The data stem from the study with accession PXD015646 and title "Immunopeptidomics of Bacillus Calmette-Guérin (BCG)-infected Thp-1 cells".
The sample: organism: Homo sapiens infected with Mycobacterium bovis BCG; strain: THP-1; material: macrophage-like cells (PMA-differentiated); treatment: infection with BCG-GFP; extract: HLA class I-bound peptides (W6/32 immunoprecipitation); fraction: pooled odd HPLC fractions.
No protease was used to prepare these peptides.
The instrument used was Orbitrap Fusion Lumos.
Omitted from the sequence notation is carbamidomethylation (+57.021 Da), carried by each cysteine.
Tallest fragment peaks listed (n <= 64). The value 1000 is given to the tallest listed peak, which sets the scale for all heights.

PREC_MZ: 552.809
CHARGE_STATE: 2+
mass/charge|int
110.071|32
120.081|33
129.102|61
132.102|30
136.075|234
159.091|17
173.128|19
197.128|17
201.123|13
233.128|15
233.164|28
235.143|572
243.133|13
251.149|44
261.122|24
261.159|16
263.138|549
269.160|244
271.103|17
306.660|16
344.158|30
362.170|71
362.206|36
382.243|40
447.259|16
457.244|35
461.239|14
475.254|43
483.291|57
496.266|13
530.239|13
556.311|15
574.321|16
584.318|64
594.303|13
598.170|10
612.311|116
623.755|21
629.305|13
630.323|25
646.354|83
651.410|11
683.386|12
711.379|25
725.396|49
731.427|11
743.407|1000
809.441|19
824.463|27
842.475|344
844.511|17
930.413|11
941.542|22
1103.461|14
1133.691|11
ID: YVVPYTIHL 99%
Molecular formula: C55H81N11O13
Bonds covered: 8 of 8
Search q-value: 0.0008
Residues whose order the peaks leave open: none
Fragment assignments: y6 743.407, a2 235.143, b2 263.138, y7 842.475, y2 269.160, immonium Y 136.075, internal PYTIH 612.311, y5 646.354, internal PYT 362.170, y4 483.291, y6-18 725.396, y2-18 251.149, internal PYTI 475.254, y3 382.243, b3 362.206, immonium H 110.071, internal PYT-18 344.158, y1 132.102, y7-18 824.463, internal PY 261.122, y8 941.542, internal VP 197.128, internal PY-28 233.128, internal VPYT 461.239